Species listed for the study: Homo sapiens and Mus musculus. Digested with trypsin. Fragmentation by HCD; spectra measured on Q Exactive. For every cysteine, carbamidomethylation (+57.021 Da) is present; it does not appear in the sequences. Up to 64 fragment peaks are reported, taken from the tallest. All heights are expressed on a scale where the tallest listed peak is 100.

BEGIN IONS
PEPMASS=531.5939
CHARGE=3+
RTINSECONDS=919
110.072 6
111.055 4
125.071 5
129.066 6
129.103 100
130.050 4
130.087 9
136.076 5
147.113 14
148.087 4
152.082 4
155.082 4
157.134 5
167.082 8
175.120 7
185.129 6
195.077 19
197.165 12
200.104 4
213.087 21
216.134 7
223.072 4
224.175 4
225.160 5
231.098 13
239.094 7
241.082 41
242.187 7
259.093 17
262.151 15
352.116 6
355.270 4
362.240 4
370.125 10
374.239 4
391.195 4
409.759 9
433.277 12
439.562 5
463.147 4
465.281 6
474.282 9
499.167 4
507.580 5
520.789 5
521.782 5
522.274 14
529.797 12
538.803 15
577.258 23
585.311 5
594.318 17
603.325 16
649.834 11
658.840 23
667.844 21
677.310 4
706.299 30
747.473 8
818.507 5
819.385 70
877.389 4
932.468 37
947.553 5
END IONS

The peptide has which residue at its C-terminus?
Lysine, written K.

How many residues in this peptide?
14 residues long.

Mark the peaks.
129.103 = y1-H2O+; 241.082 = b2-H2O+; 658.840 = y12-H2O++; 667.844 = y12++; 259.093 = b2+; 594.318 = y11-H2O++; 603.325 = y11++; 538.803 = y10++; 147.113 = y1+; 231.098 = a2+; 529.797 = y10-H2O++; 433.277 = y4+; 370.125 = b3-H2O+; 409.759 = y8++; 474.282 = y9++; 130.087 = y1-NH3+; 747.473 = y7+; 818.507 = y8+; 947.553 = y9+; 362.240 = y3+; 374.239 = y7++; 499.167 = b4-H2O+

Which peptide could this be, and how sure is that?
1) EEEEEEASKVASKK [0.99]

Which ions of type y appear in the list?
y1, y3, y4, y7, y8, y9, y10, y11 and y12.

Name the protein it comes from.
Alpha-internexin (INA, Q16352, Homo sapiens), residues 449 to 462.

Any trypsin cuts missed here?
The count is 2, after K9 and K13.